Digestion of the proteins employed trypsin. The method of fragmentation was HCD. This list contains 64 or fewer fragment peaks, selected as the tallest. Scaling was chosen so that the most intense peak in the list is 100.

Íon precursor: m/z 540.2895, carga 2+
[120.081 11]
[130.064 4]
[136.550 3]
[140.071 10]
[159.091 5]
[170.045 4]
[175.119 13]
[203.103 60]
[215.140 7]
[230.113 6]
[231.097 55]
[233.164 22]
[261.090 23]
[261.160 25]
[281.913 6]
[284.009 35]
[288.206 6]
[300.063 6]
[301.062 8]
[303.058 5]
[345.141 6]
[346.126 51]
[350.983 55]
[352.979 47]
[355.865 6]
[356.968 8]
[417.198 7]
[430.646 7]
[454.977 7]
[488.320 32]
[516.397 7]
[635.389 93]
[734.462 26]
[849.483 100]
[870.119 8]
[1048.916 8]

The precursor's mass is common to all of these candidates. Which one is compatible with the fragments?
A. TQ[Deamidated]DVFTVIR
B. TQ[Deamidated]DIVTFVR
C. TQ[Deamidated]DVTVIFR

The answer is A. Ion types: b and y; matched: 8 for A, 5 for B and 6 for C.

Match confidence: 99%
Peak identities: y7 = 849.483, y5 = 635.389, a2 = 203.103, b2 = 231.097, b3 = 346.126, y4 = 488.320, y6 = 734.462, y1 = 175.119, imm(F) = 120.081, y2 = 288.206